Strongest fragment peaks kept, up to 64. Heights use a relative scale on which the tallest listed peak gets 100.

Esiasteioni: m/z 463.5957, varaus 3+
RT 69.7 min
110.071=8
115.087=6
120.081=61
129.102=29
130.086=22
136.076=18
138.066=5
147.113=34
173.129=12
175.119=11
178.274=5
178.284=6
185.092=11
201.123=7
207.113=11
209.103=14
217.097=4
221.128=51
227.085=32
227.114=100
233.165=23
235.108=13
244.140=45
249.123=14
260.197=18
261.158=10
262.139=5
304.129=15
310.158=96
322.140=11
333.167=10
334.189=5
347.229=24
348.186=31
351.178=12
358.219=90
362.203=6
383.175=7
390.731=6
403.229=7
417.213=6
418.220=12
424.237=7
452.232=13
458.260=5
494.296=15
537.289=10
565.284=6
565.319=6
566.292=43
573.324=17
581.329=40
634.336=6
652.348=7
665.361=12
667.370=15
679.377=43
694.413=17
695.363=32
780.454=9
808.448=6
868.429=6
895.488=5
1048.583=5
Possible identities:
* SRPK[Biotin]LSFSLK: probable
Theoretical neutral mass: 1387.7646 Da
Precursor error: +0.5 ppm
Matched intensity: 46%
Bond coverage: 8 of 9
Residues whose order the peaks leave open: S1-R2
Marked peaks:
120.081 → Imm-F
129.102 → y1-H2O
130.086 → y1-NH3
147.113 → y1
227.114 → b2-NH3
244.140 → b2
260.197 → y2
304.129 → internal SFS-H2O
322.140 → internal SFS
347.229 → y3
348.186 → b4²⁺
494.296 → y4
565.319 → internal PK[Biotin]L
573.324 → y8²⁺
581.329 → y5
652.348 → internal PK[Biotin]LS
667.370 → a4
694.413 → y6
695.363 → b4
780.454 → a5
808.448 → b5
895.488 → b6
1048.583 → y7

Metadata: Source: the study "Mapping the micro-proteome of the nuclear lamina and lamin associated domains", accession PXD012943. Sample source (organism): Mus musculus. Proximity labelling (BioID with BioSITe peptide enrichment) in mouse fibroblasts maps proteins at the nuclear lamina and lamin-associated domains (LADs). Cells expressing BirA-m6A-tracer with DD-Dam-LMNB1 were grown with or without shield-1 ligand, and compared with LAP2β-BioID and BirA-m6A-tracer-only controls. Proteolysis: trypsin. Acquisition: HCD on LTQ Orbitrap.